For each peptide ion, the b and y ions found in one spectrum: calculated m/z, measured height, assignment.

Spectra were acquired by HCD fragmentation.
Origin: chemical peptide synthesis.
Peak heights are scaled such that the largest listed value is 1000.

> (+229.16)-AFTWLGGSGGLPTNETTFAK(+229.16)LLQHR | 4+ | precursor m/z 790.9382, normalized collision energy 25
1. 629.021(304) <y14(3+)>
2. 704.730(22) <y17(3+)>
3. 722.435(22) <y10(2+)>
4. 733.741(22) <y18(3+)>
5. 735.403(152) <b4>
6. 752.748(22) <y19(3+)>
7. 771.755(87) <y20(3+)>
8. 809.450(43) <y21(3+)>
9. 848.487(109) <b5>
10. 894.502(22) <y13(2+)>
11. 905.508(43) <b6>
12. 943.028(1000) <y14(2+)>
13. 962.530(43) <b7>
14. 999.570(43) <y15(2+)>
15. 1028.081(109) <y16(2+)>
16. 1049.562(43) <b8>
17. 1056.592(130) <y17(2+)>
18. 1100.108(43) <y18(2+)>
19. 1128.619(43) <y19(2+)>
20. 1157.129(174) <y20(2+)>
21. 1163.605(174) <b10>
22. 1276.689(109) <b11>

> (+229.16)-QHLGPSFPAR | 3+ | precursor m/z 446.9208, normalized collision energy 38
1. 120.081(100) <immonium F>
2. 172.108(20) <y3(2+)>
3. 175.119(390) <y1>
4. 246.156(50) <y2>
5. 248.147(270) <b2(2+)>
6. 304.690(40) <b3(2+)>
7. 337.685(90) <y6(2+)>
8. 343.209(290) <y3>
9. 358.229(760) <b1>
10. 381.727(10) <b5(2+)>
11. 425.243(20) <b6(2+)>
12. 490.277(170) <y4>
13. 495.288(1000) <b2>
14. 547.303(10) <b8(2+)>
15. 577.309(320) <y5>
16. 608.372(70) <b3>
17. 665.393(60) <b4>
18. 674.362(240) <y6>
19. 731.383(390) <y7>
20. 844.468(40) <y8>

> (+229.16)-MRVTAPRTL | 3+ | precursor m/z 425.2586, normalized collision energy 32
1. 132.102(140) <y1>
2. 233.150(170) <y2>
3. 243.655(150) <y4(2+)>
4. 259.160(530) <b2(2+)>
5. 359.218(90) <b4(2+)>
6. 361.211(210) <b1>
7. 389.251(60) <y3>
8. 394.736(550) <b5(2+)>
9. 443.263(90) <b6(2+)>
10. 486.303(1000) <y4>
11. 557.341(440) <y5>
12. 658.388(470) <y6>
13. 757.457(190) <y7>

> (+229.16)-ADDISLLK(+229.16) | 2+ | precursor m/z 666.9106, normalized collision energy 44
1. 301.207(140) <b1>
2. 376.276(470) <y1>
3. 416.234(330) <b2>
4. 489.360(230) <y2>
5. 531.261(1000) <b3>
6. 602.444(90) <y3>
7. 644.345(210) <b4>
8. 689.476(180) <y4>
9. 731.377(350) <b5>
10. 802.560(90) <y5>
11. 844.461(150) <b6>
12. 917.587(40) <y6>
13. 957.545(60) <b7>
14. 1032.614(20) <y7>